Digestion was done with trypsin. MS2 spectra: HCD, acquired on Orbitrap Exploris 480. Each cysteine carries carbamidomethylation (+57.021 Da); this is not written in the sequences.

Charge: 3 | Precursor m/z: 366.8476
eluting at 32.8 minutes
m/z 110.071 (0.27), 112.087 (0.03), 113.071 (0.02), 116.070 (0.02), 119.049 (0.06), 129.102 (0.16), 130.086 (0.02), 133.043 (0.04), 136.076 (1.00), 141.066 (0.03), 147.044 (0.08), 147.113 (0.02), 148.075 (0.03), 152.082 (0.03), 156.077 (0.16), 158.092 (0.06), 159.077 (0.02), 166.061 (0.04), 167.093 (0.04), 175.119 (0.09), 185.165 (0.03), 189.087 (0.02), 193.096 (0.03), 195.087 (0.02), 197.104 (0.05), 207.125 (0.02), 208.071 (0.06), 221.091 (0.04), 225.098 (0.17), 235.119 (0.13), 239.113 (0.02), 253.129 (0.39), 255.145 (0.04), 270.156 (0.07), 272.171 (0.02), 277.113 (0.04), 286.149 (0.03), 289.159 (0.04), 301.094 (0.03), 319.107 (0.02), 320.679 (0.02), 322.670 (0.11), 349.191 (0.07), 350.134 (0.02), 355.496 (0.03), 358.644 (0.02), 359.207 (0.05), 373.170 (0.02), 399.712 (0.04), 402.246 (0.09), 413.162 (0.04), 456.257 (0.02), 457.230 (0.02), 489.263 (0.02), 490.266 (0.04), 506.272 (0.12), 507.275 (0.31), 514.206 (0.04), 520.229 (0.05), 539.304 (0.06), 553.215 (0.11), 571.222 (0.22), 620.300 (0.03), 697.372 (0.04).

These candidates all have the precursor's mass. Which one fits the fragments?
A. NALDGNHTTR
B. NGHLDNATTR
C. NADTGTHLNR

C.

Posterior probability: 0.99
What each peak is: 175.12 y1; 289.16 y2; 402.25 y3; 539.30 y4; 270.16 y4^2+; 320.68 y5^2+; 697.37 y6; 349.19 y6^2+; 399.71 y7^2+; 457.23 y8^2+; 158.09 a2; 110.07 Imm-H; 112.09 Imm-R-NH3